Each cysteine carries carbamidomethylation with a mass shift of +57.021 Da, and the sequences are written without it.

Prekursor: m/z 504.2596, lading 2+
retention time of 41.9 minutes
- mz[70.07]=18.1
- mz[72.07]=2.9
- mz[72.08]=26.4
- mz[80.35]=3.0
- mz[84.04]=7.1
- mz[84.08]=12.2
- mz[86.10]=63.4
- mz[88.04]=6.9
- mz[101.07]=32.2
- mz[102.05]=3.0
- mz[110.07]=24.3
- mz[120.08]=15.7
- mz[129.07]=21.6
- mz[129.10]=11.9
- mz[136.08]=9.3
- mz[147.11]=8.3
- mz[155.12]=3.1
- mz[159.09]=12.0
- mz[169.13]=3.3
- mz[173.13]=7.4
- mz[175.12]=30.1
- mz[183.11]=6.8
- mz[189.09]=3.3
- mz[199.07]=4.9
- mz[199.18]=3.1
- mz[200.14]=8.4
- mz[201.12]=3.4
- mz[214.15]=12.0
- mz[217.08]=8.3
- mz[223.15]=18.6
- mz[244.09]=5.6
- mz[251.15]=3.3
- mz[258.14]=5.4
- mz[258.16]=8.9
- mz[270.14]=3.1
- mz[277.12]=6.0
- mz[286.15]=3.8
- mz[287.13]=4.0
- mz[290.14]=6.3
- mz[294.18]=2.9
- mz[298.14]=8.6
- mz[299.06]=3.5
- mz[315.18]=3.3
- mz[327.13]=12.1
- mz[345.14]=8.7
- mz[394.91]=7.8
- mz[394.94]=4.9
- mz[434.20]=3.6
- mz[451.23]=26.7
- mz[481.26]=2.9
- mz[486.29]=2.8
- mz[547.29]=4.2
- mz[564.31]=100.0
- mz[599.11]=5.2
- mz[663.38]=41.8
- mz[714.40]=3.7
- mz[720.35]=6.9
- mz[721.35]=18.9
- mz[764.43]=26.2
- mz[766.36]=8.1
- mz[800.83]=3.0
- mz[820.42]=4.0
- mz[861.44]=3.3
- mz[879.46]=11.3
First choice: GADTVIFER
Match confidence: secure
Mods: none | Monoisotopic mass: 1006.5084 Da | Precursor error: -3.7 ppm | Cleavages seen: 6 of 8 | Observed mass: 1006.505 Da
Labelled peaks: 72.08 Imm-V; 84.04 Imm-E-H2O; 86.10 Imm-L/I; 88.04 Imm-D; 101.07 a2; 102.05 Imm-E; 120.08 Imm-F; 129.07 b2; 173.13 int TV-CO; 175.12 y1; 183.11 int TV-H2O; 189.09 int DT-CO; 199.07 int DT-H2O; 201.12 int TV; 217.08 int DT; 244.09 b3; 277.12 int FE; 286.15 y2-H2O; 287.13 y2-NH3; 327.13 b4-H2O; 345.14 b4; 434.20 y3-NH3; 451.23 y3; 547.29 y4-NH3; 564.31 y4; 663.38 y5; 764.43 y6; 861.44 y7-H2O; 879.46 y7

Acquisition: Organism: Schistosoma mansoni. Conditions of this sample: material: esophageal fragment of adult worm; time: adult, 45 days after mouse infection. Digestion protease: trypsin. Data acquired on Q Exactive HF.